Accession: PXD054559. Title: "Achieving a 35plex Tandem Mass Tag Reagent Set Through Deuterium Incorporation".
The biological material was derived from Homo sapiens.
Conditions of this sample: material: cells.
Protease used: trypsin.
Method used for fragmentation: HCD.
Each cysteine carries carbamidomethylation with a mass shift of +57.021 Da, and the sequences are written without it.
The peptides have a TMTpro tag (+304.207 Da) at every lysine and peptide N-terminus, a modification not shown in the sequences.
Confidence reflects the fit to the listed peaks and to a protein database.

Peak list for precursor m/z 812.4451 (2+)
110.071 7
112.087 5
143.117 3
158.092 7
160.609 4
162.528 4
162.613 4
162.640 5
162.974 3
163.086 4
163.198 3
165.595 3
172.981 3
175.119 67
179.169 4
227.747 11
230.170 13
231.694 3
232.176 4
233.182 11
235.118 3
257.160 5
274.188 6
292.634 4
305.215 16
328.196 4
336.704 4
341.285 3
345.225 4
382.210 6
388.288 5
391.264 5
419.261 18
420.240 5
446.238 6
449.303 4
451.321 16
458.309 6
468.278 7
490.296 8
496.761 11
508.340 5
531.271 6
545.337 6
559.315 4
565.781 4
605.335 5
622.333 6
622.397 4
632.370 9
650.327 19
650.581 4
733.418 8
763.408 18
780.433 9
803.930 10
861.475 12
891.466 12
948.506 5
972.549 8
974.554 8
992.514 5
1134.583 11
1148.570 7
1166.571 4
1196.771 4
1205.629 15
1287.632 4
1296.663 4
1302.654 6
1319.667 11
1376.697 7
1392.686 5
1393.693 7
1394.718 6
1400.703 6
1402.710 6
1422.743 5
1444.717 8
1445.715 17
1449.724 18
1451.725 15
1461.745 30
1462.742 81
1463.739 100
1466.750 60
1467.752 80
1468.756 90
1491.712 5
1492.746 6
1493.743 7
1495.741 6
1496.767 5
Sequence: NACLQTSSLAVR (0.99)
Formula: C61[13C]7H119N19[15N]2O22S | Organism: Homo sapiens | Measured neutral mass: 1622.876 Da
Assigned peaks:
m/z 175.119: y1
m/z 650.327: b3
m/z 763.408: b4
m/z 419.261: b1
m/z 305.215: whole tag
m/z 1205.629: y11
m/z 891.466: b5
m/z 861.475: y8
m/z 1134.583: y10
m/z 803.930: precursor-17(2+)
m/z 632.370: y6
m/z 490.296: b2
m/z 974.554: y9
m/z 733.418: y7
m/z 158.092: y1-17
m/z 1148.570: b8-18
m/z 274.188: y2
m/z 545.337: y5
m/z 458.309: y4
m/z 622.333: a3
m/z 257.160: y2-17
m/z 112.087: Imm-R-17
m/z 391.264: a1
m/z 992.514: b6
m/z 1166.571: b8
m/z 328.196: y3-17
m/z 345.225: y3